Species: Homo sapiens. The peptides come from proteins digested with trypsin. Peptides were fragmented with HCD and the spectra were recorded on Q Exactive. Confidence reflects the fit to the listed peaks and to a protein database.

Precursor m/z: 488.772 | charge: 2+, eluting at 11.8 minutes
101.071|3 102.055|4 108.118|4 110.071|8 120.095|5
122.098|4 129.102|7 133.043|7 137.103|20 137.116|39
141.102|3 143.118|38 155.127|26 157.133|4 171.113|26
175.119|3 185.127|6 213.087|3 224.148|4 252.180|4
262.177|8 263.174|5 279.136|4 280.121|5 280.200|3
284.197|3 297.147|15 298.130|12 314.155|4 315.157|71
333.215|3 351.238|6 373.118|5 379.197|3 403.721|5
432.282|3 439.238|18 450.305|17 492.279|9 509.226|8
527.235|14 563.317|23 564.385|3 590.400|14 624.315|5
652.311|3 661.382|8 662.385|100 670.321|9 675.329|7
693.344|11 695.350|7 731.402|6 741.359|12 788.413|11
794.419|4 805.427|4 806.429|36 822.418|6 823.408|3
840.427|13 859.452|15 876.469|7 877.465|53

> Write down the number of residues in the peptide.
The peptide is 7 residues long.

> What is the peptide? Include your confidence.
#1 K(+8.01)K(+8.01)PYEC(+57.02)K(+8.01) - highly likely, 90%

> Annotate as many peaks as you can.
mz,ion
102.055,immonium E
133.043,immonium C(cam)
137.116,y1-H2O
155.127,y1
297.147,y2-H2O
298.130,y2-NH3
315.157,y2
662.385,b5
794.419,a6
822.418,b6
823.408,y6-NH3
840.427,y6

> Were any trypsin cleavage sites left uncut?
Count: 0.

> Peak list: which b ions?
b5 and b6.